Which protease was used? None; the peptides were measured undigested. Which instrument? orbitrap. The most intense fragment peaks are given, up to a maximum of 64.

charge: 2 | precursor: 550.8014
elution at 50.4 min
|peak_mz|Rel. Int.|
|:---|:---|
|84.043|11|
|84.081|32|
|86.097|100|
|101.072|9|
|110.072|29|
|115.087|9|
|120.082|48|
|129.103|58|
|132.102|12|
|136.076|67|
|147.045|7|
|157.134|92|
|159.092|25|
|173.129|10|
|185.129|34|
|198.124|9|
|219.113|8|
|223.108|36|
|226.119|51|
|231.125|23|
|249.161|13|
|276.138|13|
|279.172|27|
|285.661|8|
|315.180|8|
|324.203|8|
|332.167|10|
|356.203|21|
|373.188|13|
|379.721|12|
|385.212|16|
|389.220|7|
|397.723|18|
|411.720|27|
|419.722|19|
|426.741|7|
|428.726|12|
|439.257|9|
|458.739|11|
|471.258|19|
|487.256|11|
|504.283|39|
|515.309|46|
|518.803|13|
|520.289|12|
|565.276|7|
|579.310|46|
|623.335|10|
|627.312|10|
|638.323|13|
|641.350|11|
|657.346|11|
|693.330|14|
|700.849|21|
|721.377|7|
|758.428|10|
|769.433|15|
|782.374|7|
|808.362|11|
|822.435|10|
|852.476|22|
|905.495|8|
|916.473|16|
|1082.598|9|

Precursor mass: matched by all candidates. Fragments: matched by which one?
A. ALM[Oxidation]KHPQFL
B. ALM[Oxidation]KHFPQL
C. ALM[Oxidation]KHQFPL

The answer is A. For the b and y ions, the match counts are 11 for A, 8 for B and 8 for C.

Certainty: 0.99
Fragment annotation: 84.04 [imm Q-NH3] | 84.08 [imm K-NH3] | 86.10 [imm L/I] | 101.07 [imm Q] | 110.07 [imm H] | 120.08 [imm F] | 132.10 [y1] | 157.13 [a2] | 185.13 [b2] | 198.12 [int(PQ-CO)] | 226.12 [int(PQ)] | 276.14 [int(M[Oxidation]K)] | 279.17 [y2] | 332.17 [b3] | 373.19 [int(PQF)] | 389.22 [y3-H2O] | 411.72 [b7^2+] | 426.74 [y7-CH4SO^2+] | 458.74 [y7^2+] | 487.26 [y4-NH3] | 504.28 [y4] | 518.80 [precursor-CH4SO^2+] | 579.31 [b5-H2O] | 641.35 [y5] | 758.43 [b7-CH4SO] | 769.43 [y6] | 822.44 [b7] | 852.48 [y7-CH4SO] | 916.47 [y7]
Probably co-isolated: SYIRHWDQNERF/3 at m/z 550.93, with 520.29 [b4] | 565.28 [y4] | 657.35 [b5] | 693.33 [y5] | 808.36 [y6]